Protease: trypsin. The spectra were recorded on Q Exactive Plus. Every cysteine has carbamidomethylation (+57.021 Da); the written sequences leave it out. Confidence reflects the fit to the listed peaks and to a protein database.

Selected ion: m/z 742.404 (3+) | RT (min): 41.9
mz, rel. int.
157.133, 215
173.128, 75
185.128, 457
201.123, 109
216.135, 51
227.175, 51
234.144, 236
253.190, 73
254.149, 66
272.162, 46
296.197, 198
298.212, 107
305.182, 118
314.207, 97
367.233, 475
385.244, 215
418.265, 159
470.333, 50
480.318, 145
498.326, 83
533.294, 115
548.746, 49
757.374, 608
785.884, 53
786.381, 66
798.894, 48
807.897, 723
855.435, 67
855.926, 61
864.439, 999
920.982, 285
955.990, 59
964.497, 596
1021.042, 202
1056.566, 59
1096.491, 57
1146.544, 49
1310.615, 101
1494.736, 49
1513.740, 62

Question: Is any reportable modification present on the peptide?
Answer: No modification to report.

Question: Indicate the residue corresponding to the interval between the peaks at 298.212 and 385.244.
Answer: Observed 87.032, residue mass 87.032, matched to serine (S).

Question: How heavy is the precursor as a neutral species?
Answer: Applying (m/z − 1.00728) × 3 yields 2224.190 Da.

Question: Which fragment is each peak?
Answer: {"864.439": "y15²⁺", "807.897": "y14²⁺", "757.374": "y13²⁺", "964.497": "y17²⁺", "367.233": "b4-H2O", "185.128": "b2", "920.982": "y16²⁺", "234.144": "y2", "157.133": "a2", "385.244": "b4", "1021.042": "y18²⁺", "296.197": "internal LSI-H2O", "418.265": "y4", "480.318": "b5-H2O", "305.182": "y3", "533.294": "y5", "201.123": "y4-NH3²⁺", "298.212": "b3", "314.207": "internal LSI", "498.326": "b5", "855.435": "y15-H2O²⁺", "254.149": "internal ALS-H2O", "1513.740": "y13", "855.926": "y15-NH3²⁺", "955.990": "y17-NH3²⁺", "1056.566": "y19²⁺", "227.175": "internal II", "216.135": "y2-H2O", "470.333": "a5", "1146.544": "y10", "798.894": "y14-H2O²⁺", "272.162": "internal ALS"}

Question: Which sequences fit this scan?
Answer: LALSIITPNRPQCLDDLASK
Certainty: 0.99
Alternatives: none